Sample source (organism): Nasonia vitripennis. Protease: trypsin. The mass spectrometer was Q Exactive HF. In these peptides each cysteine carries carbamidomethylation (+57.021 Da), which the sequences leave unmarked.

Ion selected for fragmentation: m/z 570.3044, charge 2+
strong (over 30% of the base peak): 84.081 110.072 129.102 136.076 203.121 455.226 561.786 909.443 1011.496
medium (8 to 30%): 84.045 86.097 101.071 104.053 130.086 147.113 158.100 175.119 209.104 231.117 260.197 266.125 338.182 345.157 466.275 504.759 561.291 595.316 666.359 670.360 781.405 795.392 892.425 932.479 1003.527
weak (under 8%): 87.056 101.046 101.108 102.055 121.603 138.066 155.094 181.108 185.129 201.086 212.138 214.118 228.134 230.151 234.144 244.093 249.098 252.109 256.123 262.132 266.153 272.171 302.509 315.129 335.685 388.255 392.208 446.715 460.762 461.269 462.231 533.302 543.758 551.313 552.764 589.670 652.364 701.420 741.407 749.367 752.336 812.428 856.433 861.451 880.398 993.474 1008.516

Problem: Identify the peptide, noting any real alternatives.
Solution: KTEETYQLK (prob. 90%)

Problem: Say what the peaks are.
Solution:
ion	m/z
Imm-E-H2O	84.045
Imm-K-NH3	84.081
Imm-L/I	86.097
Imm-Q	101.071
a1	101.108
Imm-E	102.055
y1-H2O	129.102
y1-NH3	130.086
Imm-Y	136.076
y1	147.113
b2-H2O	212.138
b2	230.151
y2	260.197
y3	388.255
y4-H2O	533.302
y4	551.313
parent-H2O++	561.291
parent-NH3++	561.786
y5	652.364
b6	752.336
y6	781.405
b7	880.398
y7-H2O	892.425
b8	993.474
y8	1011.496
Probable second peptide in the scan: MVNEAEKYR [z=2] - y1 175.119, b2 231.117, y2 338.182, b3 345.157, y3 466.275, y4 595.316, y5 666.359, y6 795.392, y7 909.443